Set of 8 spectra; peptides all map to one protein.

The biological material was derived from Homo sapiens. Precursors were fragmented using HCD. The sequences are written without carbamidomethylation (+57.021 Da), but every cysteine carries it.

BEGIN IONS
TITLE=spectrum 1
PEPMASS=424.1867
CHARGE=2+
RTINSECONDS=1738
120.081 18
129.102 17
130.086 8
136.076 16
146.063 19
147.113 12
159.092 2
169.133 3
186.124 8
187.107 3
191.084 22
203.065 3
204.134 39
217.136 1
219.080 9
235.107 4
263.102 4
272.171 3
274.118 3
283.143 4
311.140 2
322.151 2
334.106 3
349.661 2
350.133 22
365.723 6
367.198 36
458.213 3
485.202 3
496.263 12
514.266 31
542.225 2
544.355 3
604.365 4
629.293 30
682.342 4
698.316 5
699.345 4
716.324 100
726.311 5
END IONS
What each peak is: [(147.113, "y1 +K"), (204.134, "y2 +G"), (367.198, "y3 +Y"), (514.266, "y4 +F"), (629.293, "y5 +D"), (716.324, "y6 +S"), (219.080, "b2 +MS"), (334.106, "b3 +D"), (129.102, "y1-H2O"), (130.086, "y1-NH3"), (186.124, "y2-H2O"), (187.107, "y2-NH3"), (698.316, "y6-H2O"), (349.661, "y6-H2O++"), (191.084, "a2"), (203.065, "internal-SD"), (235.107, "internal-DF-CO"), (263.102, "internal-DF"), (283.143, "internal-FY-CO"), (311.140, "internal-FY"), (350.133, "internal-SDF"), (120.081, "immonium F"), (136.076, "immonium Y")]
ID: MSDFYGK (confident, 99%)

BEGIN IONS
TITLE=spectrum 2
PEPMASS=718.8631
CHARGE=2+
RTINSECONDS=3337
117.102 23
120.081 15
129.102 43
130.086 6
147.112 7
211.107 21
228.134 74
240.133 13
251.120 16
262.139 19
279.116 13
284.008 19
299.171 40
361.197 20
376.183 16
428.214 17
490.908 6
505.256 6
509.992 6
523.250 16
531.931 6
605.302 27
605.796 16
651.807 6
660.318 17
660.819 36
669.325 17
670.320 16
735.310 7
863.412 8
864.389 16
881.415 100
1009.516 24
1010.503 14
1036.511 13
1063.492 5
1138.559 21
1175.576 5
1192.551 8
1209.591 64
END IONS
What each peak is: [(147.112, "y1 +K"), (262.139, "y2 +D"), (376.183, "y3 +N"), (523.250, "y4 +F"), (670.320, "y5 +F"), (881.415, "y7 +PN"), (1009.516, "y8 +K"), (505.256, "y8++"), (1138.559, "y9 +E"), (1209.591, "y10 +A"), (605.302, "y10++"), (669.325, "y11++ +Q"), (228.134, "b2 +VQ"), (299.171, "b3 +A"), (428.214, "b4 +E"), (1175.576, "b10"), (129.102, "y1-H2O"), (130.086, "y1-NH3"), (863.412, "y7-H2O"), (864.389, "y7-NH3"), (1192.551, "y10-NH3"), (660.318, "y11-H2O++"), (660.819, "y11-NH3++"), (211.107, "b2-NH3"), (735.310, "internal-PNFFND"), (120.081, "immonium F")]
ID: VQAEKPNFFNDK (confident, 99%)

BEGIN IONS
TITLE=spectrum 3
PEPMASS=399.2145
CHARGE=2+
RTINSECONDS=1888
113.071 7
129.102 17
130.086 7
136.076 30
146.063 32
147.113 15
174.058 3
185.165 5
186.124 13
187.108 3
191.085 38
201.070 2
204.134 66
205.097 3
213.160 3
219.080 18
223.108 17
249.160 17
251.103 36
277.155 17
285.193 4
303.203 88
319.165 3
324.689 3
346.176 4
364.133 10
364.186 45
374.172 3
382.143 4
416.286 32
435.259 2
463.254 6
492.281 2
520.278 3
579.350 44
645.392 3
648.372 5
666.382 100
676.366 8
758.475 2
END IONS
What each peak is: [(147.113, "y1 +K"), (204.134, "y2 +G"), (303.203, "y3 +V"), (416.286, "y4 +I"), (579.350, "y5 +Y"), (666.382, "y6 +S"), (219.080, "b2 +MS"), (382.143, "b3 +Y"), (129.102, "y1-H2O"), (130.086, "y1-NH3"), (186.124, "y2-H2O"), (187.108, "y2-NH3"), (285.193, "y3-H2O"), (648.372, "y6-H2O"), (324.689, "y6-H2O++"), (201.070, "b2-H2O"), (364.133, "b3-H2O"), (191.085, "a2"), (185.165, "internal-IV-CO"), (213.160, "internal-IV"), (223.108, "internal-SY-CO"), (249.160, "internal-YI-CO"), (251.103, "internal-SY"), (277.155, "internal-YI"), (346.176, "internal-SYI-H2O"), (364.186, "internal-SYI"), (463.254, "internal-SYIV"), (136.076, "immonium Y")]
ID: MSYIVGK (confident, 99%)

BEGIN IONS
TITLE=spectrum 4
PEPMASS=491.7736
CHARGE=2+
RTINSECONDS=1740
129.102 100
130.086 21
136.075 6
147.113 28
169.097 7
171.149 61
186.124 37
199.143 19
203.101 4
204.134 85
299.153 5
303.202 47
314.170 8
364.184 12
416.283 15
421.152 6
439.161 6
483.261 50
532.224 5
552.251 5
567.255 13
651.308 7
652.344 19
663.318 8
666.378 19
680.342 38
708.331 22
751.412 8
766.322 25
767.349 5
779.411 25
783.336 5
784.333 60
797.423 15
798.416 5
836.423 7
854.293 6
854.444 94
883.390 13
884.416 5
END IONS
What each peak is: [(147.113, "y1 +K"), (204.134, "y2 +G"), (303.202, "y3 +V"), (416.283, "y4 +I"), (666.378, "y6 +SY"), (797.423, "y7 +M"), (854.444, "y8 +G"), (186.124, "b2 +KG"), (567.255, "b5 +MSY"), (680.342, "b6 +I"), (779.411, "b7 +V"), (836.423, "b8 +G"), (129.102, "y1-H2O"), (130.086, "y1-NH3"), (169.097, "b2-NH3"), (299.153, "b3-H2O"), (663.318, "b6-NH3"), (652.344, "a6"), (751.412, "a7"), (483.261, "parent-NH3++"), (364.184, "internal-SYI"), (439.161, "internal-GMSY"), (136.075, "immonium Y")]
ID: KGMSYIVGK (confident, 99%)

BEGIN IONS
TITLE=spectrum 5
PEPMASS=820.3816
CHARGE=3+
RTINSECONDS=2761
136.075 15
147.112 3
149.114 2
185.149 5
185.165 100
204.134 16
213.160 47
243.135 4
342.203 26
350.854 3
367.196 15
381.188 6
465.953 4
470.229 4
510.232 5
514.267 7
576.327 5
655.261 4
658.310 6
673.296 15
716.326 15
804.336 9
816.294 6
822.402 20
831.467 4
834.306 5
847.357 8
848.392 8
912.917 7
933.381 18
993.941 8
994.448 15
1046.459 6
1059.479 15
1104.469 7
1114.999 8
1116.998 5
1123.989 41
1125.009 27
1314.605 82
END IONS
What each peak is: [(147.112, "y1 +K"), (204.134, "y2 +G"), (367.196, "y3 +Y"), (514.267, "y4 +F"), (716.326, "y6 +SD"), (847.357, "y7 +M"), (1104.469, "y9 +EQ"), (1314.605, "y11 +PL"), (993.941, "y17++"), (1059.479, "y18++ +M"), (1123.989, "y19++ +E"), (213.160, "b2 +VI"), (342.203, "b3 +E"), (1046.459, "b9"), (1114.999, "y19-H2O++"), (185.165, "a2"), (243.135, "internal-IE"), (381.188, "internal-GSHV"), (136.075, "immonium Y"), (994.448, "y17++ 13C")]
ID: VIEMYEGSHVPLEQMSDFYGK (confident, 99%)

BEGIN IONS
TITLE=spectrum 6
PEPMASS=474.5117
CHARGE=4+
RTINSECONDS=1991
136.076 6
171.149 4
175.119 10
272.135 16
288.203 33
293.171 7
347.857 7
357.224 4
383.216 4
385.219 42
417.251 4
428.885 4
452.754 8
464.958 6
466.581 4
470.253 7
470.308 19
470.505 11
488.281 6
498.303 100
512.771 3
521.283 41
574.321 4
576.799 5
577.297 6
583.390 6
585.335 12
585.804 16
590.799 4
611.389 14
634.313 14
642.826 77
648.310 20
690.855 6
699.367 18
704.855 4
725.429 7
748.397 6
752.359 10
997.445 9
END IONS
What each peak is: [(175.119, "y1 +R"), (288.203, "y2 +I"), (488.281, "y4 +AE"), (585.335, "y5 +P"), (293.171, "y5++"), (748.397, "y6 +Y"), (452.754, "y7++ +R"), (521.283, "y8++ +H"), (347.857, "y8+++"), (585.804, "y9++ +E"), (642.826, "y10++ +N"), (428.885, "y10+++"), (699.367, "y11++ +I"), (466.581, "y11+++"), (272.135, "b2 +RD"), (385.219, "b3 +L"), (498.303, "b4 +L"), (611.389, "b5 +I"), (725.429, "b6 +N"), (574.321, "b9++ +EHR"), (383.216, "b9+++"), (512.771, "y8-NH3++"), (576.799, "y9-H2O++"), (634.313, "y10-NH3++"), (690.855, "y11-NH3++"), (357.224, "a3"), (470.308, "a4"), (583.390, "a5"), (470.253, "parent-NH3++++"), (136.076, "immonium Y"), (470.505, "parent-NH3++++ 13C"), (577.297, "y9-H2O++ 13C")]
ID: RDLLINEHRYPAEIR (confident, 99%)

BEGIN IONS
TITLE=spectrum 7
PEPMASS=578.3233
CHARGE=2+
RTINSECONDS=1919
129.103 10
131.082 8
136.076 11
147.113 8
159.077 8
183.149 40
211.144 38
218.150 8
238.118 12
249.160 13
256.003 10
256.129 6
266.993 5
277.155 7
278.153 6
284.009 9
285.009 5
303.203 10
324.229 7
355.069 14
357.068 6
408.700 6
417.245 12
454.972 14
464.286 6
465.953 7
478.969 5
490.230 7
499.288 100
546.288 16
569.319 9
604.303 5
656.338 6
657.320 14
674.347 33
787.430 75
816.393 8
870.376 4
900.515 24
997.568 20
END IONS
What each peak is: [(147.113, "y1 +K"), (218.150, "y2 +A"), (417.245, "y4 +AQ"), (546.288, "y5 +E"), (674.347, "y6 +Q"), (787.430, "y7 +L"), (900.515, "y8 +L"), (997.568, "y9 +P"), (499.288, "y9++"), (159.077, "b2 +GT"), (256.129, "b3 +P"), (129.103, "y1-H2O"), (656.338, "y6-H2O"), (657.320, "y6-NH3"), (238.118, "b3-H2O"), (464.286, "b5-H2O"), (131.082, "a2"), (569.319, "parent-H2O++"), (183.149, "internal-PL-CO"), (211.144, "internal-PL"), (324.229, "internal-PLL")]
ID: GTPLLQEAQAK (confident, 99%)

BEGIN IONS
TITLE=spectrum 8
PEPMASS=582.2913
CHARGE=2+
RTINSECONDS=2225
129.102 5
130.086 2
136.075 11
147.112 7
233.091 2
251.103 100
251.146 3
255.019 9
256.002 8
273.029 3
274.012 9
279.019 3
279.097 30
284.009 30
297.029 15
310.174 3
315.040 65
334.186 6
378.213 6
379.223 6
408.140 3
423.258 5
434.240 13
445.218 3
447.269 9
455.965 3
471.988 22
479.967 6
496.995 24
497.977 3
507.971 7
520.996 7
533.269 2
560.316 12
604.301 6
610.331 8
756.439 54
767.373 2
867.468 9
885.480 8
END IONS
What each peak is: [(147.112, "y1 +K"), (310.174, "y2 +Y"), (423.258, "y3 +L"), (560.316, "y4 +H"), (756.439, "y6 +PV"), (885.480, "y7 +E"), (279.097, "b2 +DY"), (408.140, "b3 +E"), (129.102, "y1-H2O"), (130.086, "y1-NH3"), (867.468, "y7-H2O"), (434.240, "y7-H2O++"), (251.103, "a2"), (334.186, "internal-PVH"), (447.269, "internal-PVHL"), (610.331, "internal-PVHLY"), (136.075, "immonium Y")]
ID: DYEPVHLYK (confident, 99%)

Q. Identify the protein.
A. 5'-nucleotidase domain-containing protein 3 (NT5DC3, Q86UY8).

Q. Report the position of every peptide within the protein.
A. RDLLINEHRYPAEIR (123-137), VIEMYEGSHVPLEQMSDFYGK (185-205), MSDFYGK (199-205), DYEPVHLYK (240-248), KGMSYIVGK (308-316), MSYIVGK (310-316), VQAEKPNFFNDK (327-338), GTPLLQEAQAK (538-548).

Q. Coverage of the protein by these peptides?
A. 77 out of 548 residues (14%).